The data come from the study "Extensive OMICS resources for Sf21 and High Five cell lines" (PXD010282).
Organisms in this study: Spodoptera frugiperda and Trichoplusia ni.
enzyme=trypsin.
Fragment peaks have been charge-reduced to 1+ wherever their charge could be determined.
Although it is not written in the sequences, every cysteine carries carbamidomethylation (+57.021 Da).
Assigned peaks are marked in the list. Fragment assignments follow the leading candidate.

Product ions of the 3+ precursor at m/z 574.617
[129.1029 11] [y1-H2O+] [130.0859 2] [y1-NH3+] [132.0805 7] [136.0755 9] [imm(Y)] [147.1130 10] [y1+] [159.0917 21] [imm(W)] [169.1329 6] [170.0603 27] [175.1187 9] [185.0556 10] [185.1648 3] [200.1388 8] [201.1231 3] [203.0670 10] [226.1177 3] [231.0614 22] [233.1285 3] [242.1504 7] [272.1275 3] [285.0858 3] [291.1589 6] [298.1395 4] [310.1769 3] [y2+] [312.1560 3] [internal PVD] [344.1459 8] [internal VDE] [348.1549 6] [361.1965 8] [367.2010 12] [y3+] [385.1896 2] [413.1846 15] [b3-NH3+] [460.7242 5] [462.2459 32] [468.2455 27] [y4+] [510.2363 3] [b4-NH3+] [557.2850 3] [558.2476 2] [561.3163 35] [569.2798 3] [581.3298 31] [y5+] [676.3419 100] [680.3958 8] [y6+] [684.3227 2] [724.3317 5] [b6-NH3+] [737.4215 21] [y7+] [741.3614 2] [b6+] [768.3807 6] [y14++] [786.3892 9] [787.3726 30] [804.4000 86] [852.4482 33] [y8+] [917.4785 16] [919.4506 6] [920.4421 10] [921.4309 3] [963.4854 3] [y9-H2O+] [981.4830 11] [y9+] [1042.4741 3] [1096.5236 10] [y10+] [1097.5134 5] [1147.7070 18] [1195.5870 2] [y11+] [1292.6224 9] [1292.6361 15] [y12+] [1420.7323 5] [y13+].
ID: WDKPVDEN[Deamidated]GVLTGYK, probability 0.99
Theoretical neutral mass: 1720.8308 Da
Intensity explained: 34%
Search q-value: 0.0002
Observed mass: 1720.829 Da